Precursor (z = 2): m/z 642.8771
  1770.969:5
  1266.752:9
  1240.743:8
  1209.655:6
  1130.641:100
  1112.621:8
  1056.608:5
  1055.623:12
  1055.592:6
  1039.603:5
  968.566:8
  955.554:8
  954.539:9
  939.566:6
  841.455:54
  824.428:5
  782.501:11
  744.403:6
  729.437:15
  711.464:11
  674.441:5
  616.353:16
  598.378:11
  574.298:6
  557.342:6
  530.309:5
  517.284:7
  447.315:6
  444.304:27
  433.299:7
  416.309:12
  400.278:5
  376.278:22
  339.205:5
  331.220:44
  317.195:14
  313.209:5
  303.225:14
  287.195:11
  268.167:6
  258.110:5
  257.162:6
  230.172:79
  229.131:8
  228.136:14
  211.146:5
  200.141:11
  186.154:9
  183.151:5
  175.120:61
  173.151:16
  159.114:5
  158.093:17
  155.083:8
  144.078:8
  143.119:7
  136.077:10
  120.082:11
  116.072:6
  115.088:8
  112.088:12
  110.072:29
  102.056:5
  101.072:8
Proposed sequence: (tmt)-TLPGIAGEAAR (0.99)
Elemental formula: C53[13C]4H98N15[15N]O17
Mass error: -0.3 ppm
Intensity explained: 49%
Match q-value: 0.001
From protein: Cation/multidrug efflux system, mebrane-fusion component (acrA8, Q0K3P5)
Location: 54-64
Organism: Cupriavidus necator
Interpreted peaks: 230.172 tag ion | 175.120 y1 | 841.455 y9 | 331.220 b1 | 444.304 b2 | 158.093 y1-NH3 | 303.225 a1 | 317.195 y3 | 112.088 immonium R-NH3 | 416.309 a2 | 782.501 b6 | 598.378 b4 | 711.464 b5 | 954.539 y10 | 968.566 b8 | 229.131 y2-NH3 | 744.403 y8 | 574.298 y6 | 268.167 int LPG | 102.056 immonium E | 258.110 int AGE | 1039.603 b9 | 824.428 y9-NH3 | 339.205 int PGIA

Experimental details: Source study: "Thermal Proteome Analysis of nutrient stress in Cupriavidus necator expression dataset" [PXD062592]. The biological material was derived from Cupriavidus necator H16. Experimental condition: strain: H16; material: cells. Digestion was done with trypsin. Which instrument? Q Exactive. Fragments with a clear isotope pattern were recalculated as singly charged ions.